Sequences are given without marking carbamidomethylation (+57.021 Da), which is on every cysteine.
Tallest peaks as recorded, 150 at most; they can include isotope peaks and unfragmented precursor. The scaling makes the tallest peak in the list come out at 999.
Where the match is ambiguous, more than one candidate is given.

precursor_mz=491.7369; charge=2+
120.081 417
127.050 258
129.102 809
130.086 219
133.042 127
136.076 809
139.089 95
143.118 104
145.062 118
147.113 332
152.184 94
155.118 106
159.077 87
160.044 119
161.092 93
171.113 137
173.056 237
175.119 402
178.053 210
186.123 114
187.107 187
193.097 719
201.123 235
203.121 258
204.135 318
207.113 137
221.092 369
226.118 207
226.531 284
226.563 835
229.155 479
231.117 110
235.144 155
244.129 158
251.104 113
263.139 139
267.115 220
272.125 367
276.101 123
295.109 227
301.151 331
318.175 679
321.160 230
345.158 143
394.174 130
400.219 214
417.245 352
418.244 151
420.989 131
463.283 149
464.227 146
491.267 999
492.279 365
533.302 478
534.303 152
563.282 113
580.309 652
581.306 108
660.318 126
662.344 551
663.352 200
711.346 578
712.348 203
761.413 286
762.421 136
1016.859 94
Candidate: GDVMYVNGK [high]
Calculated mass: 981.4590 Da; Error: +0.3 ppm; Cleavages seen: 7 of 8; Source protein: Glyceraldehyde-3-phosphate dehydrogenase (gap, A0ABX5QUE6); Position in protein: 61-69; Taxon: Fervidobacterium changbaicum; Neutral mass: 981.459 Da; Specificity: one end was not made by the enzyme; Stretches of unproven order: G1-D2
What each peak is:
  129.102 y1-H2O
  130.086 y1-NH3
  136.076 Y immonium
  145.062 a2
  147.113 y1
  173.056 b2
  186.123 y2-H2O
  187.107 y2-NH3
  204.135 y2
  244.129 a3
  272.125 b3
  301.151 y3-NH3
  318.175 y3
  400.219 y4-NH3
  417.245 y4
  418.244 y4 isotope
  563.282 y5-NH3
  580.309 y5
  711.346 y6
  712.348 y6 isotope

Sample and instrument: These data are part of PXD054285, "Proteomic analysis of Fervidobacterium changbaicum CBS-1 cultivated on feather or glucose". Sample source (organism): Fervidobacterium changbaicum. Peptides were produced with trypsin as the protease. MS/MS acquired on Orbitrap Exploris 480.